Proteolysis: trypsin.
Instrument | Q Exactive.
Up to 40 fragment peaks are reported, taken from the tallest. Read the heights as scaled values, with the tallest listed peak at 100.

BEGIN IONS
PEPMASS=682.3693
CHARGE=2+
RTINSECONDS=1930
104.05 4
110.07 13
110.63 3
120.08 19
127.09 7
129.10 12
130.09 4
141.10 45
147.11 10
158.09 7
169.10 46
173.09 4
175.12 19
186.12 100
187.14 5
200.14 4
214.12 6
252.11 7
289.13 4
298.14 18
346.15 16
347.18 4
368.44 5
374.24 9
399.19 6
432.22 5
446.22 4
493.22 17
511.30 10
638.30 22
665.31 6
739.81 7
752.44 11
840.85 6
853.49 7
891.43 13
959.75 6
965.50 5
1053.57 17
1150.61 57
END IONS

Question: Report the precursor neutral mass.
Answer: Neutral mass: 1362.724 Da; formula: (m/z − 1.00728) × 2.

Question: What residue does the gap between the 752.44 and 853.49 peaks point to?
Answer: The gap is 101.05, which matches threonine (T), residue mass 101.05.

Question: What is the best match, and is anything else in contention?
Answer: NVPAETLQHNIK, probability 99%

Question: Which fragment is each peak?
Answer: imm. H at 110.07, y1-H2O at 129.10, y1-NH3 at 130.09, PA-CO internal at 141.10, y1 at 147.11, PA internal at 169.10, a2 at 186.12, b2 at 214.12, HN internal at 252.11, PAE internal at 298.14, y3 at 374.24, PAET internal at 399.19, y4 at 511.30, y6 at 752.44, y7 at 853.49, y8-NH3 at 965.50, y9 at 1053.57, y10 at 1150.61

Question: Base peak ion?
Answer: It is a2 at m/z 186.12: the first 2 residues (NV), charge 1+, minus CO.

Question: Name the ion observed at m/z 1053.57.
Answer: The ion at m/z 1053.57 is y9, corresponding to the last 9 residues (AETLQHNIK), charge 1+.